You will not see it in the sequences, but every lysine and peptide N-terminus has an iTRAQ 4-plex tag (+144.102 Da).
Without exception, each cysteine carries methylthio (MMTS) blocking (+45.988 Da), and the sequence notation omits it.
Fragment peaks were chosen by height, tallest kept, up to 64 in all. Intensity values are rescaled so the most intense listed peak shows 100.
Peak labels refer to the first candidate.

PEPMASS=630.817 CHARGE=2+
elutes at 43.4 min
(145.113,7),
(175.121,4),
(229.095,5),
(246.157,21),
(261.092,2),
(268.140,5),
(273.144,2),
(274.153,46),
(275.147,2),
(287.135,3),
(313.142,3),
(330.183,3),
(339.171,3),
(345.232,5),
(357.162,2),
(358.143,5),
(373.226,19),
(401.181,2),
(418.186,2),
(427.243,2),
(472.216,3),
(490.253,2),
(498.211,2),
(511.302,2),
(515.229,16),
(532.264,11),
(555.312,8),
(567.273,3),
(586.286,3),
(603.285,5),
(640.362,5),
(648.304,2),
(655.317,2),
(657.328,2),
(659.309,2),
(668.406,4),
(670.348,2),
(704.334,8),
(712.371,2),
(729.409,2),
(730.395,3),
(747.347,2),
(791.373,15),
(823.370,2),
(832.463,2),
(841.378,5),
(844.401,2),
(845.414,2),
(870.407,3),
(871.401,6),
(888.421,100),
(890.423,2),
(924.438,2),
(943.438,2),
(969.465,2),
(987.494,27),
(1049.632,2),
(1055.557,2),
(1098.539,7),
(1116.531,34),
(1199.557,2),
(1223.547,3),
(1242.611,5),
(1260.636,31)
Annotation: 888.421 [y8] | 274.153 [b1] | 1260.636 [prec] | 987.494 [y9] | 246.157 [a1] | 373.226 [b2] | 515.229 [y4-17] | 791.373 [y7] | 532.264 [y4] | 704.334 [y6] | 871.401 [y8-17] | 345.232 [a2] | 603.285 [y5] | 358.143 [int. PME] | 175.121 [y1] | 287.135 [y2-17] | 870.407 [y8-18] | 261.092 [int. ME] | 969.465 [y9-18]
Leading candidate: EVPSTAPMER (0.99)
Elemental formula: C50[13C]3H89N14[15N]O18S; Theoretical neutral mass: 1259.6302 Da; Bond coverage: 7 of 9; Source protein: Uncharacterized protein (DN052_07110, A0A2W1KTW7); Location: 12-21; Protein's organism: Acidithiobacillus ferrooxidans; Stretches of unproven order: P7-E9

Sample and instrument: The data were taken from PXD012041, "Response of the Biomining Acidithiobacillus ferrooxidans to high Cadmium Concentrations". Taxon: Acidithiobacillus ferrooxidans ATCC 53993. Sample details: strain: ATCC 53993; material: cells; itraq mix: control (114), adapted to 100 mM CdSO4 (115), 60 min shock in 75 mM CdSO4 (116). The proteins were cleaved with trypsin. Data were collected on TripleTOF 5600.